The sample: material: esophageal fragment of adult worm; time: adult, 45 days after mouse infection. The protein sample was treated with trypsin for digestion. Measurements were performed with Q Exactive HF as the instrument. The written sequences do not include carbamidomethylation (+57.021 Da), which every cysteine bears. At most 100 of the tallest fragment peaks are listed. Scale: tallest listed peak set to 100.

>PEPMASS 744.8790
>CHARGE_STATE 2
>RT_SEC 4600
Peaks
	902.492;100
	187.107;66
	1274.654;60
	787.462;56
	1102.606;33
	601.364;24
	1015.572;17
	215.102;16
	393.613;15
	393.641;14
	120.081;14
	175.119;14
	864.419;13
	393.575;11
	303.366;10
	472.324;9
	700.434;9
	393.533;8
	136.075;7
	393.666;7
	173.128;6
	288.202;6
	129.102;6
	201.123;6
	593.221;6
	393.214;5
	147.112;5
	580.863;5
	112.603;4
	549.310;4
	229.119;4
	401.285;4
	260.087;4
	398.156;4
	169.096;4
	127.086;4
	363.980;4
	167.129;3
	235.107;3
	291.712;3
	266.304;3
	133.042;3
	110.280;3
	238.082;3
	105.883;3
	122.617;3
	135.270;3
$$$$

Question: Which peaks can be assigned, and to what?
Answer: 902.492 y8; 187.107 a2; 1274.654 y12; 787.462 y7; 1102.606 y10; 601.364 y5; 1015.572 y9; 215.102 b2; 175.119 y1; 472.324 y4; 700.434 y6; 173.128 int. SL-CO; 288.202 y2; 201.123 int. SL; 229.119 int. LD; 401.285 y3; 260.087 int. GDS

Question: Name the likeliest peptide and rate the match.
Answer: DVGDSLDSVEALIR
Confidence: almost certain, 99%

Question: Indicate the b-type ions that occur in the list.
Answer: b2.

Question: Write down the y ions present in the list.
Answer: y1, y2, y3, y4, y5, y6, y7, y8, y9, y10 and y12.

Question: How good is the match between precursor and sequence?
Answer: Since the calculated m/z is 744.8807, the error works out to -2.2 ppm.